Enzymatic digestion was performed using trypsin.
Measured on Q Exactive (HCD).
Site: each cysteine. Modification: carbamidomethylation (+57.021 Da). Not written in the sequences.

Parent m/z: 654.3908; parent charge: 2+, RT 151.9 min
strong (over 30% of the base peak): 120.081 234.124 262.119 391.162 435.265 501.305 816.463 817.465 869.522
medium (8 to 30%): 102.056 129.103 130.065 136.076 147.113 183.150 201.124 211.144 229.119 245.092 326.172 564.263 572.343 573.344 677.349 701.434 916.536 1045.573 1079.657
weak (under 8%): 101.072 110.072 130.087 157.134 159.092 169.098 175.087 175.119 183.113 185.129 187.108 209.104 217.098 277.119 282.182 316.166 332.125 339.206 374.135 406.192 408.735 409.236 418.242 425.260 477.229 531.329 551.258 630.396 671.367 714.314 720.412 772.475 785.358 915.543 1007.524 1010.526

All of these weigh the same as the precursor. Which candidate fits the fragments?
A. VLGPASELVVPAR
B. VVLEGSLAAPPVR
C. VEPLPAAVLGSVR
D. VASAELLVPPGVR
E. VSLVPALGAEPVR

C, namely VEPLPAAVLGSVR. Matches among the b and y ions: 1 for A, 1 for B, 11 for C, 1 for D and 2 for E.

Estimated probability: 99%
Ions assigned:
175.12  y1
418.24  y4
531.33  y5
630.40  y6
701.43  y7
772.48  y8
869.52  y9
435.27  y9^2
1079.66  y11
229.12  b2
326.17  b3
201.12  a2
282.18  int LPA
339.21  int PAAV
102.06  immonium E